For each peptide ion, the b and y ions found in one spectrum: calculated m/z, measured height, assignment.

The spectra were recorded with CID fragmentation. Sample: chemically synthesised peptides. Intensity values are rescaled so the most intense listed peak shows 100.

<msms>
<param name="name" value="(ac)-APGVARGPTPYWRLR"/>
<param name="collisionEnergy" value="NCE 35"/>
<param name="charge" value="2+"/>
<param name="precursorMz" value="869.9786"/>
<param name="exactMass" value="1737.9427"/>
<MZ>849.458 726.381 782.923 594.336 1145.621 793.447 813.455 573.314 651.357 1109.574 1295.653 288.203 367.198 736.418 748.410 890.500 1088.600 1451.754 268.129 630.383 764.928 1564.838</MZ>
<height>100 27 24 13 8 5 5 4 4 4 4 2 2 2 2 2 2 2 1 1 1 1</height>
<assignment>"b(9)" "b(13)++" "b(14)++" "b(6)" "y(9)" "y(5)" "y(14)++" "y(9)++" "b(7)" "b(11)" "b(12)" "y(2)" "b(4)" "y(12)++" "b(8)" "y(6)" "y(8)" "b(13)" "b(3)" "y(4)" "y(13)++" "b(14)"</assignment>
</msms>

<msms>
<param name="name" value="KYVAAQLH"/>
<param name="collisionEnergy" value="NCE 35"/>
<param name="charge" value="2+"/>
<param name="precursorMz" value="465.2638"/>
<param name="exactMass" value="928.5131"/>
<MZ>801.425 638.362 774.451 539.294 156.077 292.166 391.234 269.161 533.308 397.219 661.367 401.216 270.150 387.729</MZ>
<height>100 69 45 39 33 14 13 12 10 7 7 3 2 2</height>
<assignment>"y(7)" "y(6)" "b(7)" "y(5)" "y(1)" "b(2)" "b(3)" "y(2)" "b(5)" "y(3)" "b(6)" "y(7)++" "y(5)++" "b(7)++"</assignment>
</msms>

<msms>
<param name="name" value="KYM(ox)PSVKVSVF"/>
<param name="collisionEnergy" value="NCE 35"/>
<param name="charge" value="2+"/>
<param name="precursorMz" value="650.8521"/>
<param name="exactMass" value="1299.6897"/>
<MZ>722.354 568.313 862.503 439.201 623.286 949.518 475.262 850.449 518.778 536.254 1172.602 579.350 586.805 1009.539 451.255 265.155 292.166 505.273 1036.550 339.713 352.187 431.755 678.419 312.147 765.451</MZ>
<height>100 68 66 51 34 29 26 26 23 22 18 15 14 12 11 9 9 8 8 6 5 3 3 2 2</height>
<assignment>"b(6)" "b(10)++" "y(8)" "b(3)" "b(5)" "b(8)" "b(8)++" "b(7)" "b(9)++" "b(4)" "y(10)" "y(5)" "y(10)++" "y(9)" "y(4)" "y(2)" "b(2)" "y(9)++" "b(9)" "y(6)++" "y(3)" "y(8)++" "y(6)" "b(5)++" "y(7)"</assignment>
</msms>

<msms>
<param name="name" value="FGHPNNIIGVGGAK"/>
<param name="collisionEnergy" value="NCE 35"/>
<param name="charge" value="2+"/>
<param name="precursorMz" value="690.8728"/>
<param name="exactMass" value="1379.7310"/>
<MZ>1039.589 588.828 342.156 488.283 520.298 601.367 942.537 1049.553 332.193 893.463 617.820 780.379 828.494 1234.633 714.451 431.261 525.280 582.301 667.295 950.484 275.171 553.252 1106.574</MZ>
<height>100 61 31 11 11 8 8 8 7 7 5 5 4 4 3 2 2 2 2 2 1 1 1</height>
<assignment>"y(11)" "y(12)++" "b(3)" "y(6)" "y(11)++" "y(7)" "y(10)" "b(10)" "y(4)" "b(8)" "b(13)++" "b(7)" "y(9)" "b(13)" "y(8)" "y(5)" "b(10)++" "b(12)++" "b(6)" "b(9)" "y(3)" "b(5)" "b(11)"</assignment>
</msms>

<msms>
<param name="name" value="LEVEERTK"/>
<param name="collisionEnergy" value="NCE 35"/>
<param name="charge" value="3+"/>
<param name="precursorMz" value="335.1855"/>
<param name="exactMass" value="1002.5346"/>
<MZ>381.211 445.733 243.134 267.156 533.304 471.245 662.347 202.634 342.202</MZ>
<height>100 60 25 12 3 2 2 1 1</height>
<assignment>"y(6)++" "y(7)++" "b(2)" "y(4)++" "y(4)" "b(4)" "y(5)" "y(3)++" "b(3)"</assignment>
</msms>

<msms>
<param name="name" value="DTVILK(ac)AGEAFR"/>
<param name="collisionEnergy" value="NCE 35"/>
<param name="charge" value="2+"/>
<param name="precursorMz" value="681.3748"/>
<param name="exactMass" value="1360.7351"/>
<MZ>579.289 650.326 783.461 1187.631 933.515 820.431 712.424 1040.562 393.224 522.267 322.187 969.525 840.483 1046.599 523.803 429.234 542.318 573.338 316.150 467.261 623.861 356.716 485.266 520.785 594.319 1145.668 217.082</MZ>
<height>100 86 76 66 59 57 49 44 42 42 36 34 33 31 27 26 22 14 12 4 4 2 2 2 2 2 1</height>
<assignment>"y(5)" "y(6)" "b(7)" "b(11)" "y(8)" "y(7)" "b(6)" "b(10)" "y(3)" "y(4)" "y(2)" "b(9)" "b(8)" "y(9)" "y(9)++" "b(4)" "b(5)" "y(10)++" "b(3)" "y(8)++" "y(11)++" "b(6)++" "b(9)++" "b(10)++" "b(11)++" "y(10)" "b(2)"</assignment>
</msms>

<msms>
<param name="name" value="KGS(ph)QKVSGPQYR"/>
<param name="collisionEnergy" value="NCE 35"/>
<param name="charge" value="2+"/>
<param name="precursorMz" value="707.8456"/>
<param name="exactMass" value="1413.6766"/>
<MZ>620.315 806.416 643.798 615.287 609.276 563.294 1062.569 934.510 338.182 531.788 466.241 1240.572 795.376 467.759 353.122 852.398 1077.509 481.181 1229.567 354.177 398.192 539.258 949.450 1286.589</MZ>
<height>100 90 68 57 52 48 41 37 18 16 12 11 9 8 7 5 5 4 4 3 3 3 3 2</height>
<assignment>"y(5)" "y(7)" "y(11)++" "y(10)++" "b(5)" "y(4)" "y(9)" "y(8)" "y(2)" "y(9)++" "y(3)" "b(11)" "b(7)" "y(8)++" "b(3)" "b(8)" "b(10)" "b(4)" "y(10)" "y(6)++" "b(7)++" "b(10)++" "b(9)" "y(11)"</assignment>
</msms>

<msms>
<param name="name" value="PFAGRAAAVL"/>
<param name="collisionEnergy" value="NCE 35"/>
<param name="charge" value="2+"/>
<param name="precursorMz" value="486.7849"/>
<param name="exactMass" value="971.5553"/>
<MZ>421.238 728.441 371.703 742.399 841.468 245.128 657.404 231.170 671.362 316.166 336.185 875.510 529.288 302.207 600.383 373.245</MZ>
<height>100 30 28 28 16 10 7 6 6 4 4 4 3 2 2 1</height>
<assignment>"b(9)++" "y(8)" "b(8)++" "b(8)" "b(9)" "b(2)" "y(7)" "y(2)" "b(7)" "b(3)" "b(7)++" "y(9)" "b(5)" "y(3)" "y(6)" "y(4)"</assignment>
</msms>

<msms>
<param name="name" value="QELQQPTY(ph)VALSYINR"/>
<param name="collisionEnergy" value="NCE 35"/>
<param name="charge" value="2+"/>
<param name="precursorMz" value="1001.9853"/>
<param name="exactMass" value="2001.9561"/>
<MZ>1376.661 652.341 836.462 565.309 935.531 765.425 1351.629 402.246 752.863 627.310 816.893 873.435 499.251 1167.508 1178.561 1504.720 371.193 688.834 1068.440 1238.545 1279.608 1438.661 289.162 937.956 724.362 825.410 1601.725 1714.809 1745.862</MZ>
<height>100 59 31 24 21 19 9 8 8 7 6 6 5 5 5 5 4 4 3 3 3 3 2 2 1 1 1 1 1</height>
<assignment>"y(11)" "y(5)" "y(7)" "y(4)" "y(8)" "y(6)" "b(11)" "y(3)" "y(12)++" "b(5)" "y(13)++" "y(14)++" "b(4)" "b(9)" "y(9)" "y(12)" "b(3)" "y(11)++" "b(8)" "b(10)" "y(10)" "b(12)" "y(2)" "y(15)++" "b(6)" "b(7)" "b(13)" "b(14)" "y(14)"</assignment>
</msms>